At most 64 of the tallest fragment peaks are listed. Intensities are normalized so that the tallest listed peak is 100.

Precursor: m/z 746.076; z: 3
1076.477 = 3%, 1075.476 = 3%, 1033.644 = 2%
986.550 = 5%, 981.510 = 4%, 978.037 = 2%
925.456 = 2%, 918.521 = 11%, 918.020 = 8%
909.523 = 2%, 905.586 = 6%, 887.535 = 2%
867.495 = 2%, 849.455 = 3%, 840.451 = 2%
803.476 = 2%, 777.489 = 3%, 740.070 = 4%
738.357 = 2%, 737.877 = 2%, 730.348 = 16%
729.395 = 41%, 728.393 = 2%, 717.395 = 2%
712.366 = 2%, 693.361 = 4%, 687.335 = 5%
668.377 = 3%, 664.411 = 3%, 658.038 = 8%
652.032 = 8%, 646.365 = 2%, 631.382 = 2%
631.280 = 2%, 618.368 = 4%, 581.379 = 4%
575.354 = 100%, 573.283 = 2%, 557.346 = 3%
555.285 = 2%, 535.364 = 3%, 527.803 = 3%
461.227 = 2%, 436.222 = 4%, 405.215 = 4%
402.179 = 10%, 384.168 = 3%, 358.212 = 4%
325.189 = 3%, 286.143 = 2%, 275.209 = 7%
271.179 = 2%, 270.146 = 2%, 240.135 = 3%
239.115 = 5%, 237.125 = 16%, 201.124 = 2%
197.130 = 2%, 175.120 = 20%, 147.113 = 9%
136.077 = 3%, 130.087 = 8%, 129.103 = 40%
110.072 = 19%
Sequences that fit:
- TYHTEKAEDKQKLEFLKK | 99%
Mods: none
Elemental formula: C101H162N26O31
Theoretical neutral mass: 2235.1899 Da
Intensity explained: 41%
Bonds covered: 11 of 17
Protein match: Transmembrane 9 superfamily member 2 (TM9SF2, Q99805)
Residues: 127-144
Species: Homo sapiens
Order taken from the database: T1-Y2, E5-D9, F15-L16
Identified fragments: 110.072 = H immonium; 129.103 = y1-18; 130.087 = y1-17; 136.077 = Y immonium; 147.113 = y1; 237.125 = a2; 275.209 = y2; 384.168 = b3-18; 402.179 = b3; 535.364 = y4; 581.379 = y9^2+; 658.038 = y16^3+; 664.411 = y5; 740.070 = precursor-18^3+; 777.489 = y6; 867.495 = y14^2+; 905.586 = y7; 918.020 = y15^2+; 918.521 = y15^2+ isotope; 978.037 = y16-17^2+; 981.510 = b16^2+; 986.550 = y16^2+; 1033.644 = y8; 1075.476 = b9; 1076.477 = b9 isotope

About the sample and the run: Material from Homo sapiens was analysed. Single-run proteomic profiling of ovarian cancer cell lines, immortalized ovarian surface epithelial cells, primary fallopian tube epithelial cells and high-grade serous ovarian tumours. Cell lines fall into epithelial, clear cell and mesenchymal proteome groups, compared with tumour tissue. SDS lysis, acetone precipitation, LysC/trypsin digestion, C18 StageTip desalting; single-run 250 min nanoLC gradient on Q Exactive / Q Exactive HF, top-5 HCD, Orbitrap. The sample: material: cell line; strain: IOSE397. Proteins were proteolysed with trypsin. Which fragmentation method? HCD.